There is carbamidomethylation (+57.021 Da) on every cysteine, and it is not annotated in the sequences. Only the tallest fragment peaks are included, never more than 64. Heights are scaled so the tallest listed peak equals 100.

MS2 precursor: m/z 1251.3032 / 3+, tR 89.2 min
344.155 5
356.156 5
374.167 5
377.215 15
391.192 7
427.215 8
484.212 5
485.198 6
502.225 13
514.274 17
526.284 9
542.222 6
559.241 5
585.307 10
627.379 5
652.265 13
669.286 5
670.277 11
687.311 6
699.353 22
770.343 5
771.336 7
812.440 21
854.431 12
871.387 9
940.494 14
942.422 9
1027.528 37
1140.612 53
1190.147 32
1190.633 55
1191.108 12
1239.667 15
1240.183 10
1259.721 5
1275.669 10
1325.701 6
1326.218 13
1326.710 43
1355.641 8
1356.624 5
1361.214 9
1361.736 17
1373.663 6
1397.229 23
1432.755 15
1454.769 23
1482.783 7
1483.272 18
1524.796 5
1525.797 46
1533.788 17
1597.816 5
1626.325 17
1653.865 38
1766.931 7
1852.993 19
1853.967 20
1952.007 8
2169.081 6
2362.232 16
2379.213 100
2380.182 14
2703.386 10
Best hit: SATNQGGATTAAATAVPLSEVSLQAQSVLSQLNAHTTR
How sure: high
Molecular formula: C156H263N49O58
Calculated mass: 3750.9137 Da
Error: -6.9 ppm
Matched intensity: 59%
Backbone bonds with an ion: 23 of 37
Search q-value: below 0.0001
Source protein: Uncharacterized protein (SMACR_02488, A0A8S8ZMZ2)
Protein's organism: Sordaria macrospora
Neutral mass: 3750.888 Da
Order taken from the database: S1-N4, G7-A8, T10-A12, T14-V16, P17-V21, T36-R38
Peaks accounted for:
344.155 5 TNQ internal
356.156 5 b(4)-H2O
374.167 5 b(4)
377.215 15 y(3)
391.192 7 n/a
427.215 8 PLSE internal
484.212 5 b(5)-H2O
485.198 6 b(5)-NH3
502.225 13 b(5)
514.274 17 y(4)
526.284 9 PLSEV internal
542.222 6 b(6)-NH3
559.241 5 b(6)
585.307 10 y(5)
627.379 5 n/a
652.265 13 n/a
669.286 5 b(8)-H2O
670.277 11 b(8)-NH3
687.311 6 b(8)
699.353 22 y(6)
770.343 5 b(9)-H2O
771.336 7 b(9)-NH3
812.440 21 y(7)
854.431 12 n/a
871.387 9 b(10)-H2O
940.494 14 y(8)
942.422 9 b(11)-H2O
1027.528 37 y(9)
1140.612 53 y(10)
1190.147 32 y(22)++
1190.633 55 n/a
1191.108 12 n/a
1239.667 15 y(11)
1240.183 10 n/a
1259.721 5 n/a
1275.669 10 n/a
1325.701 6 y(25)++
1326.218 13 n/a
1326.710 43 y(12)
1355.641 8 b(16)-H2O
1356.624 5 b(16)-NH3
1361.214 9 y(26)++
1361.736 17 n/a
1373.663 6 b(16)
1397.229 23 n/a
1432.755 15 n/a
1454.769 23 y(13)
1482.783 7 y(29)++
1483.272 18 n/a
1524.796 5 y(30)-NH3++
1525.797 46 y(14)
1533.788 17 n/a
1597.816 5 n/a
1626.325 17 n/a
1653.865 38 y(15)
1766.931 7 y(16)
1852.993 19 n/a
1853.967 20 y(17)
1952.007 8 n/a
2169.081 6 n/a
2362.232 16 y(22)-NH3
2379.213 100 n/a
2380.182 14 n/a
2703.386 10 n/a

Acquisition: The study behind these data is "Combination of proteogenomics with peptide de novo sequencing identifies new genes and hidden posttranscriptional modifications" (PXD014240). Sampled organism(s): Sordaria macrospora. The sample: strain: R19027 (wild type); genotype: wild type; genome: PRJNA391581; material: mycelium; time: 7 days; medium: BMM liquid medium; method: trypsin digestion, pH 8. The digestion used trypsin.